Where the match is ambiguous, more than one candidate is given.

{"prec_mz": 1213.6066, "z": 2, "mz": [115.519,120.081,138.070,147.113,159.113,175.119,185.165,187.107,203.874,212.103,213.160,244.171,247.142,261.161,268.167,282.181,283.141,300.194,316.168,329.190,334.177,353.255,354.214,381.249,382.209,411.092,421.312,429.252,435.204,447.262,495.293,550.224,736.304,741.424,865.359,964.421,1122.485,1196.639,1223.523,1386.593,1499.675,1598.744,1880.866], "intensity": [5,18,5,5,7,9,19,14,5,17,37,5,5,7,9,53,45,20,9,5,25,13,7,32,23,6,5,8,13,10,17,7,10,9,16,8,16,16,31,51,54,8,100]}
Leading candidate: LVSVFPNAVIYTSAVEWDEMR (confidence 0.99)
Formula: C111H168N26O33S
Theoretical neutral mass: 2425.1988 Da
Matched intensity: 85%
Cleavages seen: 14 of 20
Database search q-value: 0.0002
Source protein: Probable quorum-quenching lactonase YtnP (ytnP, O34760)
Protein positions: 128-148
Organism: Bacillus subtilis
Residues the ladder does not order: L1-V2, V4-F5, P6-A8, S13-A14, E19-M20
Marked peaks:
mz,ion
120.08,imm F
159.11,int VS-28
175.12,y1
185.17,a2
187.11,int VS
212.10,int PN
213.16,b2
247.14,int VF
282.18,b3-18
283.14,int PNA
300.19,b3
334.18,int SVF
381.25,b4-18
382.21,int PNAV
435.20,y3
447.26,int AVIY
495.29,int PNAVI
550.22,y4
736.30,y5
865.36,y6
964.42,y7
1122.49,y9
1223.52,y10
1386.59,y11
1499.68,y12
1598.74,y13
1880.87,y16

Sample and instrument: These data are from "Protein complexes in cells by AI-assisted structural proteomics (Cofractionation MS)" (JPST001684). This sample is of Bacillus subtilis subsp. subtilis str. 168 origin. Conditions of this sample: strain: 168. The proteins underwent trypsin digestion. The instrument in this experiment was Q Exactive.